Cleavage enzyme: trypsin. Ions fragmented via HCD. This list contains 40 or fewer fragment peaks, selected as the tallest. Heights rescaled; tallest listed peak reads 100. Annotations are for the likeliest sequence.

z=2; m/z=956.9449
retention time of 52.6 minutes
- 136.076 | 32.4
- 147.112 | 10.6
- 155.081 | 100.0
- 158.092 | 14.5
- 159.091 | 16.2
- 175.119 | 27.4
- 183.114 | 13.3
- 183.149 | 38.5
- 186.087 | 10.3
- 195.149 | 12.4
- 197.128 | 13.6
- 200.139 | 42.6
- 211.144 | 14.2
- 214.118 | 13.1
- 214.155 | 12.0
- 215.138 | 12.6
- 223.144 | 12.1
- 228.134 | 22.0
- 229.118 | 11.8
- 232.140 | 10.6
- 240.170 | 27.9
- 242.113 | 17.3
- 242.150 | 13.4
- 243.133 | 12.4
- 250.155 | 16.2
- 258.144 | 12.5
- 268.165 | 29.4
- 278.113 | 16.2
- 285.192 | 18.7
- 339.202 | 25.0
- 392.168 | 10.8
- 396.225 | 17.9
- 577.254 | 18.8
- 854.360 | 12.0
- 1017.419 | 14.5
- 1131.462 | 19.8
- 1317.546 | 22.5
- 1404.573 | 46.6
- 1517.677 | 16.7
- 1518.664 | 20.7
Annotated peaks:
136.076: immonium Y
155.081: b2
158.092: y1-NH3
159.091: immonium W
175.119: y1
183.149: internal PI-CO
186.087: internal GQ
211.144: internal PI
214.155: internal IQ-CO
232.140: y2
240.170: a3
242.150: internal IQ
250.155: b3-H2O
268.165: b3
278.113: internal NY
339.202: internal PIQ
392.168: y3
396.225: b4
577.254: y5
854.360: y7
1017.419: y8
1131.462: y9
1317.546: y10
1404.573: y11
Best candidate: GPIQISWNYNYGQC[+57.0215]GR (99%)
Cleavages seen: 12 of 15
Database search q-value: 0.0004